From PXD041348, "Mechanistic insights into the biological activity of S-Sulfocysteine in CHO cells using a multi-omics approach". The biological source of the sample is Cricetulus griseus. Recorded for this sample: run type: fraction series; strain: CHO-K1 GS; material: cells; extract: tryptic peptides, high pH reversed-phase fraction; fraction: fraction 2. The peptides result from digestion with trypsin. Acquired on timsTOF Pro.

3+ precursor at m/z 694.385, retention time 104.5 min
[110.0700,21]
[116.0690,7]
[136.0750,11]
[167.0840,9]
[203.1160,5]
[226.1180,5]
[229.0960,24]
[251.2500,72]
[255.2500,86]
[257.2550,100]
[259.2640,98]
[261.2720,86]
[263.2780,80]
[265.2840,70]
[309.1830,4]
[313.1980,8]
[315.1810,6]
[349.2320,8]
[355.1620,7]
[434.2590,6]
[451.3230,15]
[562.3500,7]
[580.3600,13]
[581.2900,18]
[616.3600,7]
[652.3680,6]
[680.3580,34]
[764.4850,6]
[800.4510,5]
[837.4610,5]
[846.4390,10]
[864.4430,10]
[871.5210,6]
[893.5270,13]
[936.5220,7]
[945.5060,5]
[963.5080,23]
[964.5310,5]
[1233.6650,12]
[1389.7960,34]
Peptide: [TMTpro]-EM[Oxidation]VPSVPQEALEK[TMTpro] (high, 99%)
Modified residues: a TMTpro tag on the N-terminus, oxidation on M2 and a TMTpro tag on K13
Formula: C79[13C]14H155N17[15N]4O29S
Calculated monoisotopic mass: 2080.1371 Da
Backbone bonds with an ion: 9 of 12
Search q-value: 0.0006
Measured neutral mass: 2080.133 Da
Order not fixed by the main ion series: P4-S5, P7-Q8, A10-L11
Assigned peaks:
| m/z | ion |
|---|---|
| 680.3580 | b3 |
| 963.5080 | b6 |
| 581.2900 | b2 |
| 451.3230 | y1 |
| 580.3600 | y2 |
| 893.5270 | y5 |
| 864.4430 | b5 |
| 846.4390 | b5-H2O |
| 562.3500 | y2-H2O |
| 616.3600 | b3-CH4SO |
| 652.3680 | a3 |
| 434.2590 | b1 |
| 764.4850 | y4 |
| 945.5060 | b6-H2O |